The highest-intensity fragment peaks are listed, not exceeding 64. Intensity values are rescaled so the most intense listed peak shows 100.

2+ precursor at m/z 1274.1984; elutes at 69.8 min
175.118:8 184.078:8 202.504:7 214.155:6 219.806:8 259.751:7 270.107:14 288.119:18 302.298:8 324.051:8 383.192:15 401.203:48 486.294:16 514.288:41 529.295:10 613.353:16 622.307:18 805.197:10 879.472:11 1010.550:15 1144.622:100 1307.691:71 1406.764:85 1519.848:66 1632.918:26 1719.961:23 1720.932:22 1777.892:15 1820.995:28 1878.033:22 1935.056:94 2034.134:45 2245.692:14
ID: ADTLIVGGTSLIVYPAAGLIHYFR
Certainty: secure
Modifications: none; Molecular formula: C120H187N29O32; Calculated mass: 2546.3897 Da; Bond coverage: 14 of 23; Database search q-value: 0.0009; Neutral mass: 2546.382 Da; Order taken from the database: A1-T3, P15-I20, H21-F23
Ions assigned:
175.118: y1+
622.307: y4+
1144.622: y10+
1307.691: y11+
1406.764: y12+
1519.848: y13+
1632.918: y14+
1719.961: y15+
1820.995: y16+
1878.033: y17+
1935.056: y18+
2034.134: y19+
288.119: b3+
401.203: b4+
514.288: b5+
613.353: b6+
270.107: b3-H2O+
383.192: b4-H2O+
1010.550: b11-H2O+
486.294: a5+

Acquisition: The study's record names Anaerostipes caccae and Pseudoramibacter alactolyticus. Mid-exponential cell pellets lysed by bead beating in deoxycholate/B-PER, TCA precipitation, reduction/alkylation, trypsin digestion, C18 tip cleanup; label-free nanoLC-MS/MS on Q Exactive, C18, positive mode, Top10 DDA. Protease for the digest: trypsin. MS instrument: Q Exactive | fragmentation: HCD.